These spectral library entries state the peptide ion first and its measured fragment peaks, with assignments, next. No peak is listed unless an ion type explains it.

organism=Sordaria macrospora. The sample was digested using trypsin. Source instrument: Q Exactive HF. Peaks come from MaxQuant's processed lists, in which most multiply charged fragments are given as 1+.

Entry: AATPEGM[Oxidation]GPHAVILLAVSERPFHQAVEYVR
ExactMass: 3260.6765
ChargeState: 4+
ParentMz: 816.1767
mass: [115.09,120.08,136.08,143.08,171.11,173.09,175.12,185.17,199.11,213.16,227.10,244.13,284.12,437.25,701.36,736.40,864.45,1006.87,1113.64,1245.63,1266.19,1617.82,1716.89,1787.93,1901.00,2014.08,2127.18,2297.29,2792.45,2954.57]
relInt: [15,21,16,26,14,9,26,12,22,11,9,12,9,10,21,10,16,13,16,10,13,33,45,100,79,72,69,41,18,84]
ann: ["a2+","immonium F","immonium Y","b2+","internal AV","internal AT","y1+","internal VI-CO","internal TP","internal VI","internal PE","b3+","internal PEG","y3+","y11++","y6+","y7+","y27+++","y19++","y10+","y22++","y13+","y14+","y15+","y16+","y17+","y18+","y20+","y25+","y27-CH4SO+"]
Posterior probability: 98%